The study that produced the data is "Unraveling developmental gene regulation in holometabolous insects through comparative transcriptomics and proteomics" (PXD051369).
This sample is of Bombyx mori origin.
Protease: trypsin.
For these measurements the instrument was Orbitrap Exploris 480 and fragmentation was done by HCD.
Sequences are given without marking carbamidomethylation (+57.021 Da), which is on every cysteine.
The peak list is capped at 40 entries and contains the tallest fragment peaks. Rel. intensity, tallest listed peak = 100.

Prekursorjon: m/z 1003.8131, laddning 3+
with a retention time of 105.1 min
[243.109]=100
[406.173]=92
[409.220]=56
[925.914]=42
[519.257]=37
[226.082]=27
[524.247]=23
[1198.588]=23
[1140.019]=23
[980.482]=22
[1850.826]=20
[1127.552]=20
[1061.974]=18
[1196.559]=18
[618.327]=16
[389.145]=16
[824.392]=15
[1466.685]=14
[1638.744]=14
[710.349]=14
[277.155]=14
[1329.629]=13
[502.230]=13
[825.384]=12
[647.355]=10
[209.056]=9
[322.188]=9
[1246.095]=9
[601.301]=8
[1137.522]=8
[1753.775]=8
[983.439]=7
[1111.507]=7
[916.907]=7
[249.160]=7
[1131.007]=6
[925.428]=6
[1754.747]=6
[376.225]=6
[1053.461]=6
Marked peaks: b2-NH3 (226.082), b2 (243.109), internal YL-CO (249.160), internal YL (277.155), y2 (322.188), internal YLV (376.225), b3-NH3 (389.145), b3 (406.173), y3 (409.220), b4-NH3 (502.230), b4 (519.257), y4 (524.247), b5-NH3 (601.301), b5 (618.327), y6 (710.349), y7 (824.392), y17-H2O²⁺ (916.907), y17²⁺ (925.914), y9 (980.482), y20-NH3²⁺ (1053.461), y20²⁺ (1061.974), y21²⁺ (1111.507), y10 (1127.552), y22-H2O²⁺ (1131.007), y22²⁺ (1140.019), y23²⁺ (1196.559), y11 (1198.588), y24²⁺ (1246.095), y12 (1329.629), y13 (1466.685), y15 (1638.744), y16 (1753.775), y17 (1850.826)
Candidate sequences: {"NQYLVLGVGTNPN[+0.9840]GDHMAFGVNSVDSFR": 0.98}
Formula: C131H197N37O43S
Calculated mass: 3008.4087 Da
Precursor mass error: +2.9 ppm
Bond coverage: 20 of 27
Observed mass: 3008.417 Da